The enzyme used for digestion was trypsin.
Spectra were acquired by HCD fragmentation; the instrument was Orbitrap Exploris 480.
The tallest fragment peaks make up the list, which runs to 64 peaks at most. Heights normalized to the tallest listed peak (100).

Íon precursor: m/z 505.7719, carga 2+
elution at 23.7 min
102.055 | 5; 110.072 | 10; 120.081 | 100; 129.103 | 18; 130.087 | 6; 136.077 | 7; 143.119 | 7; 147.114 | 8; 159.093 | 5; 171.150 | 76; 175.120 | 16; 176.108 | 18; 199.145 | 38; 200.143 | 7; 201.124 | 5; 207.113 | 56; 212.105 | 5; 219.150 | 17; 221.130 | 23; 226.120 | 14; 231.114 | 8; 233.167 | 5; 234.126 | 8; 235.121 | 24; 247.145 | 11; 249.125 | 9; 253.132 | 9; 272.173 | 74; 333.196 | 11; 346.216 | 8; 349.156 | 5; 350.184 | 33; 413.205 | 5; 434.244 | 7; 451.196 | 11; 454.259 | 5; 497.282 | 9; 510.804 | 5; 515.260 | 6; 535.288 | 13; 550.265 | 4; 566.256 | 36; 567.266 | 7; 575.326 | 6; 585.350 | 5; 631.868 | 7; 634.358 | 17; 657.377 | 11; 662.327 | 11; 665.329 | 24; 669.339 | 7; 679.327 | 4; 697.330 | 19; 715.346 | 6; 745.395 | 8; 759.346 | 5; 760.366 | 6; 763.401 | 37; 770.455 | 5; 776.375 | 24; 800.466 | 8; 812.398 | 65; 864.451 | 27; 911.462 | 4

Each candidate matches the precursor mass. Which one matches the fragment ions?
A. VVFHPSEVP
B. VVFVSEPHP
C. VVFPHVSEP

B, VVFVSEPHP.

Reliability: confident, 99%
Fragment matches:
253.132: y2+
350.184: y3+
566.256: y5+
665.329: y6+
812.398: y7+
911.462: y8+
199.145: b2+
346.216: b3+
235.121: y2-H2O+
231.114: y4-H2O++
171.150: a2+
413.205: internal-VSEP
451.196: internal-SEPH
102.055: E immonium
110.072: H immonium
120.081: F immonium